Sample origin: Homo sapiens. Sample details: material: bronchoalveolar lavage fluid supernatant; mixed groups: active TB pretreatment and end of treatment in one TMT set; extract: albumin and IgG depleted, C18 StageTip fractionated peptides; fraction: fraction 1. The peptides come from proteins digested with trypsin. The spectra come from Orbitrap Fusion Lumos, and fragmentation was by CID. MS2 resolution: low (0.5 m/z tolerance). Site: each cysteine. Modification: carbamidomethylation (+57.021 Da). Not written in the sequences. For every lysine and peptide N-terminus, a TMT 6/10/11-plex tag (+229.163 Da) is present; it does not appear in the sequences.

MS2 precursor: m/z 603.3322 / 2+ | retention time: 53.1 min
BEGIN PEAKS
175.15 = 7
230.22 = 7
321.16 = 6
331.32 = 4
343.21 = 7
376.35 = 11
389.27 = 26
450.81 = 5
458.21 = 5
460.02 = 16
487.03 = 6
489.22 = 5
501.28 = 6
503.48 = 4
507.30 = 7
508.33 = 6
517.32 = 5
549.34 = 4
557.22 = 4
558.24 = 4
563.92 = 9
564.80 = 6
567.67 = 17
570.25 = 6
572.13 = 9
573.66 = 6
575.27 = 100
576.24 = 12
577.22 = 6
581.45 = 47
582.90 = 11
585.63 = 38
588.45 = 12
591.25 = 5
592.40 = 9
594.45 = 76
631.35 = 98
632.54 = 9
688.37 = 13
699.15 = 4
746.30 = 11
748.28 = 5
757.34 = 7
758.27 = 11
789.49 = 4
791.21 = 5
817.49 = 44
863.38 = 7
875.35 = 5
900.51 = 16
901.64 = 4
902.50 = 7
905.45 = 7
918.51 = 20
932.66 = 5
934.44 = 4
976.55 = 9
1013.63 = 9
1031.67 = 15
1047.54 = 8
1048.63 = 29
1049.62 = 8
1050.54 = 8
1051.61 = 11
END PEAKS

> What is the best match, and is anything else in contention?
#1 TEDLETIR, 99%

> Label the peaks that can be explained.
m/z 575.27: b3
m/z 631.35: y5
m/z 594.45: prec-18(2+)
m/z 817.49: b5
m/z 389.27: y3
m/z 918.51: b6
m/z 900.51: b6-18
m/z 1031.67: b7
m/z 688.37: b4
m/z 576.24: b3 13C
m/z 746.30: y6
m/z 632.54: y5 13C
m/z 1013.63: b7-18
m/z 175.15: y1
m/z 501.28: y4-17
m/z 875.35: y7
m/z 901.64: b6-18 13C
m/z 331.32: b1
m/z 557.22: b3-18
m/z 789.49: a5

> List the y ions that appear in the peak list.
y1, y3, y5, y6 and y7.

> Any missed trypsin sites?
No missed cleavages.

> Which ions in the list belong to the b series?
b1, b3, b4, b5, b6 and b7.